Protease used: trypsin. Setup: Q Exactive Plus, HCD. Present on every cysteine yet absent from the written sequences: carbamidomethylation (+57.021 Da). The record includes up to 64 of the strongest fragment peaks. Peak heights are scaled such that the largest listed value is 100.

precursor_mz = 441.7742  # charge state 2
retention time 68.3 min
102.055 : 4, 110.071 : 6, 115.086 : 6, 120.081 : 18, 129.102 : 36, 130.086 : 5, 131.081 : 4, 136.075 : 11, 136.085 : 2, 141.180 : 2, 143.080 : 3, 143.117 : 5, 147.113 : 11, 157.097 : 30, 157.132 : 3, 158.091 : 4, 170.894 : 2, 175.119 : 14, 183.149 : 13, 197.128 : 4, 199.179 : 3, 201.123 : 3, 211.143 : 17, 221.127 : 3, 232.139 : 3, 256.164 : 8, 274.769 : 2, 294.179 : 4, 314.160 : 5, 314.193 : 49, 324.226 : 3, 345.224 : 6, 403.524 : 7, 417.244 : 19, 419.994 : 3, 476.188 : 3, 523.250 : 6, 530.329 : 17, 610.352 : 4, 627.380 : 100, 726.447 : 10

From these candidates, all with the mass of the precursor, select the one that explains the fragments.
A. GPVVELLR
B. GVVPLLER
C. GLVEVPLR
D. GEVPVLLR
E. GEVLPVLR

The answer is B. Ion matches (b and y): 2 for A, 8 for B, 1 for C, 1 for D and 1 for E.

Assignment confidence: almost certain, 99%
Explained peaks: {"175.119": "y1", "417.244": "y3", "530.329": "y4", "627.380": "y5", "314.193": "y5(2+)", "726.447": "y6", "157.097": "b2", "256.164": "b3", "158.091": "y1-NH3", "610.352": "y5-NH3", "129.102": "a2", "183.149": "PL-CO internal", "197.128": "VP internal", "211.143": "PL internal", "324.226": "PLL internal", "102.055": "imm. E"}